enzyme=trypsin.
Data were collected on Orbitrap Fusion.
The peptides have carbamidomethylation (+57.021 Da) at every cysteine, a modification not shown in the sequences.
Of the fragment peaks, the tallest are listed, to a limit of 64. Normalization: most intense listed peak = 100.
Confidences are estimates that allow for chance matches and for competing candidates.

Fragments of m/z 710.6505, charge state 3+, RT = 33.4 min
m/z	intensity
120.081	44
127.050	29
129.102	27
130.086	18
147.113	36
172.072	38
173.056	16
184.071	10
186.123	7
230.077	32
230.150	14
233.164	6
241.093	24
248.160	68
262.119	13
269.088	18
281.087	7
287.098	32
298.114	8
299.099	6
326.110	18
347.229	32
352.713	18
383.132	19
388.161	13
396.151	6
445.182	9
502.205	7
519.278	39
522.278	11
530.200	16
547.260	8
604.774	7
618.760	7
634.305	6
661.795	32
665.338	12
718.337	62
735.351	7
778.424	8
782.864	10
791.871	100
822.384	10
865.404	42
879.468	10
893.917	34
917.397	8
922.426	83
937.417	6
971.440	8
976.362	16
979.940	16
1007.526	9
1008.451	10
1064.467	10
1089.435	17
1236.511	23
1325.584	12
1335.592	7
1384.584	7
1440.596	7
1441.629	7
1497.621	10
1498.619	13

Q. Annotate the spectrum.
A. 147.113 -> y1 | 248.160 -> y2 | 347.229 -> y3 | 519.278 -> y5 | 634.305 -> y6 | 735.351 -> y7 | 822.384 -> y8 | 937.417 -> y9 | 547.260 -> y10^2 | 604.774 -> y11^2 | 661.795 -> y12^2 | 718.337 -> y13^2 | 791.871 -> y14^2 | 865.404 -> y15^2 | 893.917 -> y16^2 | 922.426 -> y17^2 | 979.940 -> y18^2 | 1008.451 -> y19^2 | 172.072 -> b3 | 287.098 -> b4 | 129.102 -> y1-H2O | 130.086 -> y1-NH3 | 230.150 -> y2-H2O | 782.864 -> y14-H2O^2 | 269.088 -> b4-H2O | 326.110 -> b5-H2O | 383.132 -> b6-H2O | 530.200 -> b7-H2O | 173.056 -> int GD | 230.077 -> int ND | 262.119 -> int GGF | 120.081 -> imm(F)

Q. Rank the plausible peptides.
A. GGGDGGFFLNDRDSTDGDVTK
Match probability: 0.99
Looks chimeric with: LGDEQTLQQFSR, charge 2, m/z 711.35; its peaks: 665.338 -> y5 | 778.424 -> y6 | 879.468 -> y7 | 1007.526 -> y8